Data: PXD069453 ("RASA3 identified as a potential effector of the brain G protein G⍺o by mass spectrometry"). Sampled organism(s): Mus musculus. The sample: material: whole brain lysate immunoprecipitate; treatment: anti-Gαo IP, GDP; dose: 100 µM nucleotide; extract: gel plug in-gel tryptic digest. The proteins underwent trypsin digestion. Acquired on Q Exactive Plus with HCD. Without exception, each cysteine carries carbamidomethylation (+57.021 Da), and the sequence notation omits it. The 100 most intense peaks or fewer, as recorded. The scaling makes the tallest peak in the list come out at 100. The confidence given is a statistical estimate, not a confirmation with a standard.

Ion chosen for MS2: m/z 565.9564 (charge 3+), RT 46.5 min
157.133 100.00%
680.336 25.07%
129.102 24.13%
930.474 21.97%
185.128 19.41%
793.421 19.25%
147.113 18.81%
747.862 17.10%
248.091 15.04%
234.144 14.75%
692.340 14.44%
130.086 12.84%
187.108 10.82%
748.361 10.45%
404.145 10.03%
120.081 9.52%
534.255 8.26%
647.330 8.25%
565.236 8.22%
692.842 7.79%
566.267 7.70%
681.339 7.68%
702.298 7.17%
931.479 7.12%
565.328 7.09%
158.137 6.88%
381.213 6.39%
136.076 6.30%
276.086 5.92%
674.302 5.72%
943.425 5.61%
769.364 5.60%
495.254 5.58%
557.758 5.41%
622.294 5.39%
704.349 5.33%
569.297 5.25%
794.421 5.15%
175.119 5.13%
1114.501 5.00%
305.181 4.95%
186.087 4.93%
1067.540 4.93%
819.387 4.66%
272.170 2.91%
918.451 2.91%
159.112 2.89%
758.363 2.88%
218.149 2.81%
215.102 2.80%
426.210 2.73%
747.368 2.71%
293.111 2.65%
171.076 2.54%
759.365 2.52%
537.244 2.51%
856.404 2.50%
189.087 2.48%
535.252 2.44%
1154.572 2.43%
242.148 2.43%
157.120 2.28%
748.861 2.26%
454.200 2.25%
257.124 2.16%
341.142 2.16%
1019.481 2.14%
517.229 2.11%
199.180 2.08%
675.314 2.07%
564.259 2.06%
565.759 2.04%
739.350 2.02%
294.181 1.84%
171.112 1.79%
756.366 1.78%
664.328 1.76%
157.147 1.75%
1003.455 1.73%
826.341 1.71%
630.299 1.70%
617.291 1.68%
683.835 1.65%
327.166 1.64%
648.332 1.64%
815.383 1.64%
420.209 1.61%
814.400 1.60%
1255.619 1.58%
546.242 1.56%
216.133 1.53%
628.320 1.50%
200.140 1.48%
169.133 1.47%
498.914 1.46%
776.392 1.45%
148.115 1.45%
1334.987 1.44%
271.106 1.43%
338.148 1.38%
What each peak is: 147.113: y1+; 234.144: y2+; 381.213: y3+; 495.254: y4+; 680.336: y6+; 793.421: y7+; 930.474: y8+; 1067.540: y9+; 1154.572: y10+; 1255.619: y11+; 628.320: y11++; 692.340: y13++; 756.366: y14++; 185.128: b2+; 129.102: y1-H2O+; 130.086: y1-NH3+; 216.133: y2-H2O+; 776.392: y7-NH3+; 683.835: y13-NH3++; 747.368: y14-H2O++; 747.862: y14-NH3++; 157.133: a2+; 171.076: int TS-H2O; 171.112: int LG; 186.087: int QG; 189.087: int TS; 242.148: int IQ; 257.124: int QGA; 120.081: imm(F); 148.115: y1+ iso1; 158.137: a2+ iso1; 681.339: y6+ iso1; 692.842: y13++ iso1; 748.361: y14-NH3++ iso1; 748.861: y14-NH3++ iso2; 794.421: y7+ iso1; 931.479: y8+ iso1
Suggested sequence: AIQGATSHHLGQNFSK
Assignment confidence: confident
Elemental formula: C73H114N24O23; Monoisotopic mass: 1694.8489 Da; Share of listed intensity explained: 62%; From protein: Bifunctional glutamate/proline--tRNA ligase (Eprs1, Q8CGC7); Position in protein: 1235-1250; Protein's organism: Mus musculus; Neutral mass: 1694.847 Da; Order not fixed by the main ion series: A1-I2, G4-A5, G11-Q12